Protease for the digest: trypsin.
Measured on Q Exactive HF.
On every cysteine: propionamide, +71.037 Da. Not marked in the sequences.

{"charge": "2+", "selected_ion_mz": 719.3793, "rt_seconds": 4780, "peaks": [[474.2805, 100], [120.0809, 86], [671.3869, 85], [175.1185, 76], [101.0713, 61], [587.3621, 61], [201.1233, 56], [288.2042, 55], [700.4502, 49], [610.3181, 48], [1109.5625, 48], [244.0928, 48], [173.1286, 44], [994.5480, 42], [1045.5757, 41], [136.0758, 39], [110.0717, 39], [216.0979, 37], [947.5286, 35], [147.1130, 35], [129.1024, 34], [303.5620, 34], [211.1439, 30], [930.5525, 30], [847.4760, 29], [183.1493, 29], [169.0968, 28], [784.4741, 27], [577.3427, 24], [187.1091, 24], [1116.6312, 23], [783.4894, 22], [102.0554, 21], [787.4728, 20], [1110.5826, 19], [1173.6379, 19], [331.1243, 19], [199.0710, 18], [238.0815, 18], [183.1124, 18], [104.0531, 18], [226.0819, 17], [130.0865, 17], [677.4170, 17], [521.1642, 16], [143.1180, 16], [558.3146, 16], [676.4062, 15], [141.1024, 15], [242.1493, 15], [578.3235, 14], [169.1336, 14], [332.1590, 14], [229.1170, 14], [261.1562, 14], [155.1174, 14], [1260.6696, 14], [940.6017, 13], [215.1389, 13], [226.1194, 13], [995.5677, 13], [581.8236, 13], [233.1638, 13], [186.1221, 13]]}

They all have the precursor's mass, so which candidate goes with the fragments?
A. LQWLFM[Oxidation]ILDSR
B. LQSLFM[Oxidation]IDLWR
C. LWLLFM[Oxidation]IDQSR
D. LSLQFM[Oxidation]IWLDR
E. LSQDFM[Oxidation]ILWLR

Answer E: LSQDFM[Oxidation]ILWLR.

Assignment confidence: 0.99
Fragment matches:
y1 +R: 175.12
y2 +L: 288.20
y3 +W: 474.28
y4 +L: 587.36
y5 +I: 700.45
y6 +M[Oxidation]: 847.48
y7 +F: 994.55
y8 +D: 1109.56
b2 +LS: 201.12
y6-CH4SO: 783.49
y7-CH4SO: 930.55
y8-CH4SO: 1045.58
y9-CH4SO: 1173.64
y9-H2O 2+: 610.32
y10-CH4SO: 1260.67
b2-H2O: 183.11
a2: 173.13
internal-SQD: 331.12
immonium Q: 101.07
immonium M: 104.05
immonium F: 120.08